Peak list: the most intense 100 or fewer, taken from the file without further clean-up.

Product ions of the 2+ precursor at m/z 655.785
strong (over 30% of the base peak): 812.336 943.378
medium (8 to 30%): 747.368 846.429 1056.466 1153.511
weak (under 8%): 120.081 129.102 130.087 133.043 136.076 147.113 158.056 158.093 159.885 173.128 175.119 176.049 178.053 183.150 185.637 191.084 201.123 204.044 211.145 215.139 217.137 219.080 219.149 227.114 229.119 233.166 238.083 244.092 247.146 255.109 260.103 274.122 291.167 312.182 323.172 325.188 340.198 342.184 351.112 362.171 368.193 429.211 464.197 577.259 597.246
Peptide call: [+43.0058]-NPIMSQC[+57.0215]FDR
Posterior probability: 85%
Modified residues: carbamylation on the N-terminus and carbamidomethylation on C7
Intensity explained: 79%
Bonds covered: 6 of 9
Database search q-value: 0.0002
Organism: Homo sapiens
Observed mass: 1309.555 Da
Ions assigned: 175.119 is y1, 597.246 is y4, 812.336 is y6, 943.378 is y7, 1056.466 is y8, 1153.511 is y9, 577.259 is y9++, 158.056 is b1, 255.109 is b2, 368.193 is b3, 158.093 is y1-NH3, 238.083 is b2-NH3, 227.114 is a2, 340.198 is a3, 183.150 is internal PI-CO, 191.084 is internal MS-CO, 211.145 is internal PI, 219.080 is internal MS, 342.184 is internal PIM, 120.081 is immonium F, 133.043 is immonium C(cam)

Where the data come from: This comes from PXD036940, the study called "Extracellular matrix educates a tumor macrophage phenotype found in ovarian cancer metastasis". Organism: Homo sapiens. The study asks whether the tumor extracellular matrix directly educates tumor-associated macrophage phenotypes in ovarian cancer omental metastasis. Patient metastatic tissues were decellularized, and their ECM composition was profiled by ECM-focused proteomics; these profiles were grouped into ECM composition groups and related to disease score and immune cell counts. Monocytes were then cultured on the decellularized tissues. Recorded for this sample: clinical group: ovarian cancer metastasis; extract: ECM enrichment, urea solubilization, trypsin digest. Peptides were produced with trypsin as the protease. Instrument: Q Exactive.